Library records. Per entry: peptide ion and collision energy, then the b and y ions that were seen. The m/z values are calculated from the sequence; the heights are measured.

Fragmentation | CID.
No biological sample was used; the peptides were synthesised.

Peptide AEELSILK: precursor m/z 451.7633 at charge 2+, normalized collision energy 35
147.113 30 y1
201.087 430 b2
260.197 50 y2
330.130 110 b3
373.281 40 y3
416.245 50 y7²⁺
443.214 180 b4
460.313 160 y4
530.246 20 b5
573.397 240 y5
643.330 20 b6
702.440 999 y6
756.414 30 b7
831.482 20 y7

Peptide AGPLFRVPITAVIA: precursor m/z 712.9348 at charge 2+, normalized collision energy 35
526.816 40 b10²⁺
562.335 120 b11²⁺
600.379 10 y11²⁺
611.869 609 b12²⁺
642.372 30 b6
648.906 20 y12²⁺
668.411 999 b13²⁺
677.416 30 y13²⁺
684.429 60 y7
741.441 70 b7
783.497 20 y8
939.599 10 y9
951.577 50 b9
1052.625 20 b10
1123.662 10 b11
1222.731 30 b12

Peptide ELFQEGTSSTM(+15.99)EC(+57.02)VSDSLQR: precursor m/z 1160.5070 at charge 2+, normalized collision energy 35
390.202 17 b3
416.262 51 y3
503.294 356 y4
518.261 34 b4
618.321 220 y5
647.304 85 b5
704.325 51 b6
705.353 999 y6
714.808 34 y12²⁺
804.421 356 y7
805.373 85 b7
837.359 34 y15²⁺
892.405 135 b8
901.880 51 y16²⁺
964.452 423 y8
965.909 457 y17²⁺
979.437 51 b9
1039.444 406 y18²⁺
1080.484 119 b10
1093.494 457 y9
1095.986 51 y19²⁺
1227.520 34 b11
1240.530 186 y10
1341.577 406 y11
1356.562 85 b12
1428.609 576 y12
1515.641 830 y13
1516.593 152 b13
1615.661 440 b14
1616.689 288 y14
1673.711 796 y15
1702.693 119 b15
1802.753 220 y16
1817.720 135 b16
1904.752 34 b17